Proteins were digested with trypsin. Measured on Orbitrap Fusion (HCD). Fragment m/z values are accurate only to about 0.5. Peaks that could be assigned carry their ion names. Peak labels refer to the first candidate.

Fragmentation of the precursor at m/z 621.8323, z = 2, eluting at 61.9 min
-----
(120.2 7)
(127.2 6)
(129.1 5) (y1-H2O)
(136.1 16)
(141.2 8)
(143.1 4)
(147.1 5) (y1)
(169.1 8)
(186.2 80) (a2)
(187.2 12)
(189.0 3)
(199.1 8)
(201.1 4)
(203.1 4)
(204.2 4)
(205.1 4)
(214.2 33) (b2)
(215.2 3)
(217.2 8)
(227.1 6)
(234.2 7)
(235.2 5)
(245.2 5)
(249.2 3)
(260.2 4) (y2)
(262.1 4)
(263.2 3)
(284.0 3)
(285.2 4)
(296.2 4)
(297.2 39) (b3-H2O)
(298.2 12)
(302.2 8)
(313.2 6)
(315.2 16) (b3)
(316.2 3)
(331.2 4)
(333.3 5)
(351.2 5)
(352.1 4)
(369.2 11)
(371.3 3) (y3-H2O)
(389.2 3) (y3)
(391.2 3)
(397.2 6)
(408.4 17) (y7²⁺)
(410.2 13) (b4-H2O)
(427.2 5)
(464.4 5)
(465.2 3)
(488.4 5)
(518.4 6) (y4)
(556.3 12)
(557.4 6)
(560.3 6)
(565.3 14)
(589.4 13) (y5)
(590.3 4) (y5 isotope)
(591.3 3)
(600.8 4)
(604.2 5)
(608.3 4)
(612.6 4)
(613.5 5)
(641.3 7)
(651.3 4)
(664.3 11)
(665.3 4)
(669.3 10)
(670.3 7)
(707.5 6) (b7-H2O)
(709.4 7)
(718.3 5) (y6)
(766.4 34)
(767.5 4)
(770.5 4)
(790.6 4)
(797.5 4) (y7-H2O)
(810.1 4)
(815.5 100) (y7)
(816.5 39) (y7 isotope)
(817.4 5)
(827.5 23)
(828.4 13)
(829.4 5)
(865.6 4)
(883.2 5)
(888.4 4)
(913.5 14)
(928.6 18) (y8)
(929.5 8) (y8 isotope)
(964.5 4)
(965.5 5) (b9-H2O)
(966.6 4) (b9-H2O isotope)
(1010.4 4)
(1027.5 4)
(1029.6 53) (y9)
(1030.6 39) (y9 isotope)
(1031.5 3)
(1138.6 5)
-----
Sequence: NVTLPEAEELK - very strong
Calculated mass: 1241.6503 Da; Mass error: -0.2 ppm; Intensity explained: 52%; Backbone bonds with an ion: 9 of 10; Observed mass: 1241.650 Da; Specificity: one end was not made by the enzyme; Order not fixed by the main ion series: N1-V2